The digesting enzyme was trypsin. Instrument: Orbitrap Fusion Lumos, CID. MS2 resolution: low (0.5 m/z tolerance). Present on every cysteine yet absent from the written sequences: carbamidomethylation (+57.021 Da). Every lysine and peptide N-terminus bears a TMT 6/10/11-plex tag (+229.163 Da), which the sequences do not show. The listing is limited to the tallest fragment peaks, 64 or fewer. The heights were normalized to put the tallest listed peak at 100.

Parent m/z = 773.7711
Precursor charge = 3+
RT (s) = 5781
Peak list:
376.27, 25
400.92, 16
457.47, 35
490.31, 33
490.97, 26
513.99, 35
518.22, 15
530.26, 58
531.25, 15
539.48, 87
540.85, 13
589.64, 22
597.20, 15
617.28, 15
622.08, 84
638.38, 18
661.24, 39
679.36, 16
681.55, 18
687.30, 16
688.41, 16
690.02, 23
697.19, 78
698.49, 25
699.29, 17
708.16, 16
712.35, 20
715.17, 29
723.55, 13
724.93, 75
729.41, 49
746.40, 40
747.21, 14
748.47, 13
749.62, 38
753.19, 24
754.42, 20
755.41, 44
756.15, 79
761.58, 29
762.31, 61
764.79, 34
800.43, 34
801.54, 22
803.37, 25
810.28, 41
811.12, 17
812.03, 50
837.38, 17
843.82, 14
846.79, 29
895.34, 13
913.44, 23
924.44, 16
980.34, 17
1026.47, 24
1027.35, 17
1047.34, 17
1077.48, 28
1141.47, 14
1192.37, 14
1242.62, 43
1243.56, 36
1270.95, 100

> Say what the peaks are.
  376.27 y1
  530.26 y3
  697.19 y4
  810.28 y5
  980.34 y7
  1077.48 y8
  539.48 y8++
  589.64 y9++
  687.30 b4
  800.43 b5
  913.44 b6
  1026.47 b7
  1141.47 b8
  1242.62 b9
  622.08 b9++
  755.41 b12++
  812.03 b13++
  712.35 y5-H3PO4
  490.31 y8-H3PO4++
  540.85 y9-H3PO4++
  638.38 y10-H2O++
  690.02 b11-H2O++
  746.40 b12-H2O++
  531.25 y3 13C
  801.54 b5 13C
  811.12 y5 13C
  1027.35 b7 13C
  1243.56 b9 13C

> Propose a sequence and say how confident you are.
ETQVILLDTPGIIS(ph)PGK
Estimated probability: 99%
Alternative assignments: -